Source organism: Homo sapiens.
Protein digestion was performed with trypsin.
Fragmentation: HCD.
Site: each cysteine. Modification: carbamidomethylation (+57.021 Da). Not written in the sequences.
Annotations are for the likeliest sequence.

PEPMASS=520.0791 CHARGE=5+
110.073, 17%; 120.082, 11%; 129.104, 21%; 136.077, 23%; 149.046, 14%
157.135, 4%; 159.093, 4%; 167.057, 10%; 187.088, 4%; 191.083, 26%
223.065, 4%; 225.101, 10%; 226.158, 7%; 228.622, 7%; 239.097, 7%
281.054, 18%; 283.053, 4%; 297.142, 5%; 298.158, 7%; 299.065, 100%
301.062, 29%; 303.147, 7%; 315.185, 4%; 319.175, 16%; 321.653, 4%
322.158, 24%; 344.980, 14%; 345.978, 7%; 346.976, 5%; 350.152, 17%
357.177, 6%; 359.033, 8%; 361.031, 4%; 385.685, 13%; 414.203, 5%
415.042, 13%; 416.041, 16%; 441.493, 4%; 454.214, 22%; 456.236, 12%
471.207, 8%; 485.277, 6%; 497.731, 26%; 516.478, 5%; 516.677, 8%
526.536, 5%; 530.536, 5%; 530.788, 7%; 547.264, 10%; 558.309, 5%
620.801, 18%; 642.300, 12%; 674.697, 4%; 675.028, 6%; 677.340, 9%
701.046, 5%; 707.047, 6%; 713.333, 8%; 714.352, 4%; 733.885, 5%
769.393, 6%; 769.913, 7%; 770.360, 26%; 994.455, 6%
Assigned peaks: y3 319.18, y4 456.24, y4 2+ 228.62, y6 642.30, y6 2+ 321.65, y7 713.33, y7 2+ 357.18, y8 770.36, y8 2+ 385.69, y9 2+ 454.21, y9 3+ 303.15, y10 994.46, y10 2+ 497.73, y11 2+ 547.26, y12 2+ 620.80, y12 3+ 414.20, y13 2+ 677.34, y14 2+ 733.89, y20 3+ 674.70, y21 3+ 707.05, b2 350.15, a2 322.16, precursor-H2O 5+ 516.48, precursor-NH3 5+ 516.68, int. SH 225.10, int. KP 226.16, int. WK 315.19, imm(H) 110.07, imm(F) 120.08, imm(Y) 136.08, imm(W) 159.09, y20 3+ isotope 675.03
Candidate: YWKPTGTPKALIFVSHGAGEHSGR, very high, 99%
Modified residues: none
Chemical formula: C119H178N34O32
Monoisotopic mass: 2595.3346 Da
Matched intensity: 49%
From protein: Monoglyceride lipase (MGLL, Q99685)
Position in protein: 34-57
Taxon: Homo sapiens